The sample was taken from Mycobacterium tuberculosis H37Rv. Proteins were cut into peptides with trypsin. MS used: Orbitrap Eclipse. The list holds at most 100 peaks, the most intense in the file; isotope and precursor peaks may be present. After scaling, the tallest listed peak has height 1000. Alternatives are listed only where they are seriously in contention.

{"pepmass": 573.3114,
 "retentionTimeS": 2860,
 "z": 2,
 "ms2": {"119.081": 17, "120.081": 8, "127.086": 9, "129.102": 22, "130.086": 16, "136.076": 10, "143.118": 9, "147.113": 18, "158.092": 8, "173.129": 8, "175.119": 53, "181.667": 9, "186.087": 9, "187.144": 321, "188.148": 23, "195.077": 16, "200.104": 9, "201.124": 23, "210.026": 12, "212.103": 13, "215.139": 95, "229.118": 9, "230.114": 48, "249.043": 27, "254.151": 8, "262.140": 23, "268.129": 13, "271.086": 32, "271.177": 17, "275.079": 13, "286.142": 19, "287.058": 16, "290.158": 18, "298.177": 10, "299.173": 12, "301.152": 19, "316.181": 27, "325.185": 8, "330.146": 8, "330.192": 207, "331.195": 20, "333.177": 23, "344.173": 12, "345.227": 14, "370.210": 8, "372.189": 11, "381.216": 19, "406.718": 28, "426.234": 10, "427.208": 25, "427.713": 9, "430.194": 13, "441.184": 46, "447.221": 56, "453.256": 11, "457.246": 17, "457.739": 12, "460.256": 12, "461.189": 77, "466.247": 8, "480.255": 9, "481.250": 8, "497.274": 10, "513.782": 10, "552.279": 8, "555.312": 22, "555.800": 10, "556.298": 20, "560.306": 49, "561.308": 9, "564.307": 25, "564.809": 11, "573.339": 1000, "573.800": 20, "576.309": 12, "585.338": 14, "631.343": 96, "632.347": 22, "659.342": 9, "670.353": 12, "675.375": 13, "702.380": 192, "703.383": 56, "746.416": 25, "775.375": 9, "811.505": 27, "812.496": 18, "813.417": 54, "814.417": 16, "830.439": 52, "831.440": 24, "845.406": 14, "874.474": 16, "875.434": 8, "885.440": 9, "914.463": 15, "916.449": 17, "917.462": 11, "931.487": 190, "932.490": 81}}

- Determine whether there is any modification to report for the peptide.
  No modification to report.

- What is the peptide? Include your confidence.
  TLTQAALNADK
How sure: very high
Alternatives: none found

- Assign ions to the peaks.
  y1+ 147.11, y2+ 262.14, y3+ 333.18, y4+ 447.22, y5+ 560.31, y6+ 631.34, y7+ 702.38, y8+ 830.44, y9+ 931.49, y9++ 466.25, b2+ 215.14, y1-H2O+ 129.10, y1-NH3+ 130.09, y4-NH3+ 430.19, y8-NH3+ 813.42, y8-H2O++ 406.72, y9-NH3+ 914.46, y9-H2O++ 457.25, y9-NH3++ 457.74, y10-H2O++ 513.78, b3-H2O+ 298.18, b4-H2O+ 426.23, b5-H2O+ 497.27, a2+ 187.14, p-H2O++ 564.31, int NA-CO 158.09, int NA 186.09, int QA 200.10, int TQ-H2O 212.10, int TQ 230.11, int ALN 299.17, int TQA 301.15, int AALN 370.21, int TQAA 372.19, a2+ iso1 188.15, y5+ iso1 561.31, p-H2O++ iso1 564.81, y6+ iso1 632.35, y7+ iso1 703.38, y8-NH3+ iso1 814.42, y8+ iso1 831.44, y9+ iso1 932.49
Likely also present: ASLQAVSQVSR [z=2] - y1+ 175.12, y5+ 576.31, y6+ 675.38, y7+ 746.42, y8+ 874.47